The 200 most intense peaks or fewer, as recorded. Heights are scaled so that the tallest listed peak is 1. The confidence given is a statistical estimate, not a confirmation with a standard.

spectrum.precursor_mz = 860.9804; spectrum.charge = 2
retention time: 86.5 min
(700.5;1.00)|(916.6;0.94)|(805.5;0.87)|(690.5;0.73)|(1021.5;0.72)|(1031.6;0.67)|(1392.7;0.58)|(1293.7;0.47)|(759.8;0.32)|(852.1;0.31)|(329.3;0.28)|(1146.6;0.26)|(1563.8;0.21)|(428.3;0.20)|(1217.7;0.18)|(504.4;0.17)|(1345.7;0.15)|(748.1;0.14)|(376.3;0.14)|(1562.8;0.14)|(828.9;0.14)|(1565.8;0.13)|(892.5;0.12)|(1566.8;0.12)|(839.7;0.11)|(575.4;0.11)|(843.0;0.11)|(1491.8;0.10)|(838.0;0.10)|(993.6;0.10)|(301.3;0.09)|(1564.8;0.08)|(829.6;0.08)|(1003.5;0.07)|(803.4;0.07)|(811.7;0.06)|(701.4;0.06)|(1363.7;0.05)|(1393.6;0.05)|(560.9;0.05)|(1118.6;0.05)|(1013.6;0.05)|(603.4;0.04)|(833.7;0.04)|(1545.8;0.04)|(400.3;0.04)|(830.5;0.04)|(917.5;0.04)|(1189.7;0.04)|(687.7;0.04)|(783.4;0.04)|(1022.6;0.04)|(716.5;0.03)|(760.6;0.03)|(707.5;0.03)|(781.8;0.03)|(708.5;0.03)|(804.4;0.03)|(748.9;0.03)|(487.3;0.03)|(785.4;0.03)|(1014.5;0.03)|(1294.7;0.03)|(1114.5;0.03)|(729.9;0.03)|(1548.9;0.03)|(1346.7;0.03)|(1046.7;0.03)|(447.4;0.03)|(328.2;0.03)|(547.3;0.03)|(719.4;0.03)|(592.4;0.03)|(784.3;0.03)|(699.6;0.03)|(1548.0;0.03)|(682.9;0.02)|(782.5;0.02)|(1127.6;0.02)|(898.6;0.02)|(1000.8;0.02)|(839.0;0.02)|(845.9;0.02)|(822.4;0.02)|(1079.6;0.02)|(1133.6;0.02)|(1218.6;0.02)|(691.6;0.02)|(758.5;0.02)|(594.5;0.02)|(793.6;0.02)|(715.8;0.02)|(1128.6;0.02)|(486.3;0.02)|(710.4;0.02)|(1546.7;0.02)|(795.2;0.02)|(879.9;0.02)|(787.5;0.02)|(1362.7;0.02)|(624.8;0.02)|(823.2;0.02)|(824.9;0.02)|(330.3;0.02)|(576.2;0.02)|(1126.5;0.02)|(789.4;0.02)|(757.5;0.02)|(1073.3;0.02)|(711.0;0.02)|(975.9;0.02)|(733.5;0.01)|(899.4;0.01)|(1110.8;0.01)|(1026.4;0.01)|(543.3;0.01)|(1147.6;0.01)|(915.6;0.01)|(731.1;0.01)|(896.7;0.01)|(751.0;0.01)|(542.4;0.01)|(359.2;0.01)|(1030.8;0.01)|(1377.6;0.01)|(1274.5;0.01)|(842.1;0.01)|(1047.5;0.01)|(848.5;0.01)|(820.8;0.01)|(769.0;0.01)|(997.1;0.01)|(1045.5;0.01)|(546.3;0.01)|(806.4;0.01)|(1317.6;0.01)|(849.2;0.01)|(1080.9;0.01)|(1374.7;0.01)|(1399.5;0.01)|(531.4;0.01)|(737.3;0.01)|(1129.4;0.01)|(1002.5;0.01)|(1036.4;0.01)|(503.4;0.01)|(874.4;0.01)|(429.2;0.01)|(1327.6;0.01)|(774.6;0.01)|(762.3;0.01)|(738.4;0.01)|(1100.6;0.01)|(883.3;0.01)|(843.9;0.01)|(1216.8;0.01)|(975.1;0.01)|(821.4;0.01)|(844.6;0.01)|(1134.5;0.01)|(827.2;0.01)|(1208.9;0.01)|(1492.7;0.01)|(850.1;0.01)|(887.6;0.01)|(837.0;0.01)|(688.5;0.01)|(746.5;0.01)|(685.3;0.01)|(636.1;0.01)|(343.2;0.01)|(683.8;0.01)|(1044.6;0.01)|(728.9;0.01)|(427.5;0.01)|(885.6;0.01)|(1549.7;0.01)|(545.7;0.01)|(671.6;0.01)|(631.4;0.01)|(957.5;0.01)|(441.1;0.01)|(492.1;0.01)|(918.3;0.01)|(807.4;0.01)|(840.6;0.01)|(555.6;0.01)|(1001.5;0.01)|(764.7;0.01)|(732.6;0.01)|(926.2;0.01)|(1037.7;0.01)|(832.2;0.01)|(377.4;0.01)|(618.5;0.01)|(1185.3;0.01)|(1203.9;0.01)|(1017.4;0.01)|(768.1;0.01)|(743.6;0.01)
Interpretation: [TMT6plex]-VVFDDSEPVQK[TMT6plex]
Estimated confidence: very high, 99%
Also possible: none
Elemental formula: C72[13C]8H127N15[15N]2O24
Error: +0.8 ppm
Explained intensity: 67%
Bonds covered: 10 of 10
Residues the ladder does not order: none
Explained peaks:
301.3 → a1+
329.3 → b1+
376.3 → y1+
377.4 → y1+ isotope
400.3 → a2+
428.3 → b2+
429.2 → b2+ isotope
487.3 → y2-NH3+
504.4 → y2+
575.4 → b3+
576.2 → b3+ isotope
603.4 → y3+
690.5 → b4+
691.6 → b4+ isotope
700.5 → y4+
701.4 → y4+ isotope
805.5 → b5+
806.4 → b5+ isotope
829.6 → y5+
830.5 → y5+ isotope
852.1 → precursor-H2O++
892.5 → b6+
898.6 → y6-H2O+
899.4 → y6-H2O+ isotope
916.6 → y6+
917.5 → y6+ isotope
993.6 → a7+
1003.5 → b7-H2O+
1013.6 → y7-H2O+
1021.5 → b7+
1022.6 → b7+ isotope
1031.6 → y7+
1118.6 → b8+
1146.6 → y8+
1147.6 → y8+ isotope
1217.7 → b9+
1218.6 → b9+ isotope
1293.7 → y9+
1294.7 → y9+ isotope
1345.7 → b10+
1346.7 → b10+ isotope
1392.7 → y10+
1393.6 → y10+ isotope

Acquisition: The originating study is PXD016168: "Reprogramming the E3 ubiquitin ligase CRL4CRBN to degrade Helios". This sample is of Homo sapiens origin. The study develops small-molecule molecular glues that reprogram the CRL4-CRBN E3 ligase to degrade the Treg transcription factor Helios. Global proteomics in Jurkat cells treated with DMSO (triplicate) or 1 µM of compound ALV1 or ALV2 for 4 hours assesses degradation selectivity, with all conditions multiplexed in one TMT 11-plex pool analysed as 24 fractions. Protease for the digest: trypsin. Recorded with CID fragmentation (instrument: Orbitrap Fusion Lumos). The fragment scans are low resolution (about ±0.5 m/z).